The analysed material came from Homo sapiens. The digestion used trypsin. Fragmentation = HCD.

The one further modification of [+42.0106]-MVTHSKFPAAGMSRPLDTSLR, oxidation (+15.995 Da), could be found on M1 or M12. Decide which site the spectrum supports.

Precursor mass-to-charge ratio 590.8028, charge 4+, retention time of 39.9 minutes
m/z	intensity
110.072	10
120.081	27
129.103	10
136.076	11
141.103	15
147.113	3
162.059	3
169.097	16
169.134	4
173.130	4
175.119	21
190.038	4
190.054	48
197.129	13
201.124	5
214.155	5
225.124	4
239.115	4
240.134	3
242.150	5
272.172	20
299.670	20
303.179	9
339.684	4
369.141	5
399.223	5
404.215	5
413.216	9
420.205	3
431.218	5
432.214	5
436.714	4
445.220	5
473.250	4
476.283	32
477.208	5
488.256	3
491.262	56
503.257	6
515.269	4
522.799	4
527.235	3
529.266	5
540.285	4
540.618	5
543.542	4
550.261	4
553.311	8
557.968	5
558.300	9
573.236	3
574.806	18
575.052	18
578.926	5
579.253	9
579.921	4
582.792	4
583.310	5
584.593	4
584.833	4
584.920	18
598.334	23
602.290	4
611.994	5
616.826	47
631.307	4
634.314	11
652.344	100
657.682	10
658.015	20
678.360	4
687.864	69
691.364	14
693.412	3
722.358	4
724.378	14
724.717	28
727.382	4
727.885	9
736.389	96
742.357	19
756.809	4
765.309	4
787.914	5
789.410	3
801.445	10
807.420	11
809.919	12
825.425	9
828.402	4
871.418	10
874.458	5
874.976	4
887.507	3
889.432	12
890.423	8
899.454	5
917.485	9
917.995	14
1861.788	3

The assignment to M1 agrees with y12++ at 652.344, y13++ at 687.864 and y14++ at 736.389, while the assignment to M12 does not. M1 carries the modification: [+42.0106]-M[+15.9949]VTHSKFPAAGMSRPLDTSLR.

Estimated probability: 99%
Peak annotations: y1 175.119 | y4 476.283 | y7 801.445 | y9++ 522.799 | y11++ 616.826 | y12++ 652.344 | y13++ 687.864 | y14++ 736.389 | y14+++ 491.262 | y15++ 809.919 | y15+++ 540.285 | y17++ 917.485 | y17+++ 611.994 | y18+++ 657.682 | y19+++ 691.364 | y20+++ 724.378 | y20++++ 543.542 | b1 190.054 | b4 527.235 | b6 742.357 | b7 889.432 | b7++ 445.220 | b9++ 529.266 | y14-H2O++ 727.382 | y14-NH3++ 727.885 | b2-CH4SO 225.124 | b5-CH4SO 550.261 | b6-CH4SO 678.360 | b7-CH4SO 825.425 | b7-H2O 871.418 | a1 162.059 | parent-CH4SO++++ 574.806 | internal-PA-CO 141.103 | internal-PA 169.097 | internal-VT-CO 173.130 | internal-VT 201.124 | internal-TH 239.115 | internal-PAA 240.134 | immonium H 110.072 | immonium F 120.081 | y15+++ M+1 540.618 | parent-CH4SO++++ M+1 575.052 | y18+++ M+1 658.015 | y20+++ M+1 724.717